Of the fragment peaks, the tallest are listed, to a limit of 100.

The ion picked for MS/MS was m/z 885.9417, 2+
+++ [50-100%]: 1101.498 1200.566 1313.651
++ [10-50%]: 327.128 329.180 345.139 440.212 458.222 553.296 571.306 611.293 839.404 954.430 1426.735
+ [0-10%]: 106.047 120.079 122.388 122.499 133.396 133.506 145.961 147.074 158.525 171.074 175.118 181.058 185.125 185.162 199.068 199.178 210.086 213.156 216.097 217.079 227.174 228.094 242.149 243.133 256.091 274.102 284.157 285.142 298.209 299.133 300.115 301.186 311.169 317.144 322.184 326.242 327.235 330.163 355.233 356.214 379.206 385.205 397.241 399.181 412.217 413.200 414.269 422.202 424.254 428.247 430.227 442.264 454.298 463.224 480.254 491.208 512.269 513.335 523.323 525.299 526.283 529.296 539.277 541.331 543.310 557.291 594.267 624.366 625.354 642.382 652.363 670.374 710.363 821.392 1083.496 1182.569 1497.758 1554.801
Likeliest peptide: ESGALLVFDEVMTGFR
Posterior probability: 99%
Elemental formula: C79H123N19O25S | Source protein: glutamate-1-semialdehyde 2,1-aminomutase (MARPO_0094s0038, A0A2R6WG96)
Annotation: [(120.079, "immonium F"), (175.118, "y1"), (199.068, "b2-H2O"), (199.178, "internal LL-CO"), (216.097, "internal SGA"), (217.079, "b2"), (227.174, "internal LL"), (242.149, "internal GAL"), (256.091, "b3-H2O"), (274.102, "b3"), (298.209, "internal ALL"), (317.144, "a4"), (322.184, "y2"), (326.242, "internal LLV"), (327.128, "b4-H2O"), (329.180, "internal SGAL"), (345.139, "b4"), (355.233, "internal GALL"), (379.206, "y3"), (430.227, "a5"), (440.212, "b5-H2O"), (458.222, "b5"), (463.224, "y4-NH3"), (480.254, "y4"), (491.208, "internal VFDE"), (543.310, "a6"), (553.296, "b6-H2O"), (571.306, "b6"), (594.267, "y5-NH3"), (611.293, "y5"), (642.382, "a7"), (652.363, "b7-H2O"), (670.374, "b7"), (710.363, "y6"), (821.392, "y7-H2O"), (839.404, "y7"), (954.430, "y8"), (1083.496, "y9-H2O"), (1101.498, "y9"), (1200.566, "y10"), (1313.651, "y11"), (1426.735, "y12"), (1497.758, "y13"), (1554.801, "y14")]

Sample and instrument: Sample species: Marchantia polymorpha. The sample: run type: fraction series; material: thallus with rhizoids; pooled conditions: Tak-1, Tak-2, Mpfer-1, Mpmri-1; extract: strong cation exchange fractionation; fraction: SCX fraction 8. Enzymatic digestion was performed using trypsin. The instrument was Q Exactive Plus, and the fragmentation method was HCD.